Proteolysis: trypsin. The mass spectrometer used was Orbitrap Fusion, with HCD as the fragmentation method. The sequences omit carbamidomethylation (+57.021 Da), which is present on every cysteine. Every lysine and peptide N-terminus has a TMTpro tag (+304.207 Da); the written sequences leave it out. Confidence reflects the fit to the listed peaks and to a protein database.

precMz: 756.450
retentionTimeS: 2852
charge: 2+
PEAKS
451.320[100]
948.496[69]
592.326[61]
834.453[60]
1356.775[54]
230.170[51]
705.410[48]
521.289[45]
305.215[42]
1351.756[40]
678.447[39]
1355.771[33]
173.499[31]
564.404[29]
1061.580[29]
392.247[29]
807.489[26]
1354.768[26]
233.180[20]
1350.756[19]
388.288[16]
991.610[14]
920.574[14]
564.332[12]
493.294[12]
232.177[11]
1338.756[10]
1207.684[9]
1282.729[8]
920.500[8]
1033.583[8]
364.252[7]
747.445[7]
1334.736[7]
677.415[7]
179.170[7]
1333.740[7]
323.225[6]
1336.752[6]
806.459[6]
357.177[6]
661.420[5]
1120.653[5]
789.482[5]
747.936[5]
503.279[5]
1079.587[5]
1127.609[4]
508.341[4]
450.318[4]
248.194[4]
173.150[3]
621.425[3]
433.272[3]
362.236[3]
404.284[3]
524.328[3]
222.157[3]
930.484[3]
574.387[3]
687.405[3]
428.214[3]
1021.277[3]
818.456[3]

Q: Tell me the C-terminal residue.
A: K (lysine).

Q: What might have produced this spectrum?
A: SEALENIK
Certainty: very high
Alternatives: none

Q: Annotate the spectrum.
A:
305.215,intact tag
357.177,internal LEN
364.252,a1
392.247,b1
428.214,internal ALEN
451.320,y1
493.294,a2
503.279,b2-H2O
521.289,b2
564.332,a3
564.404,y2
592.326,b3
661.420,y3-NH3
677.415,a4
678.447,y3
687.405,b4-H2O
705.410,b4
747.445,parent-H2O^2+
747.936,parent-NH3^2+
789.482,y4-H2O
806.459,a5
807.489,y4
834.453,b5
920.500,a6
920.574,y5
930.484,b6-H2O
948.496,b6
991.610,y6
1033.583,a7
1061.580,b7
1120.653,y7

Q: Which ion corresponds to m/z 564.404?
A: The annotation at m/z 564.404 is y2, which stands for the last 2 residues (IK), charge 1+.

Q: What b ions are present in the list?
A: b1, b2, b3, b4, b5, b6 and b7.

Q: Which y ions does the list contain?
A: y1, y2, y3, y4, y5, y6 and y7.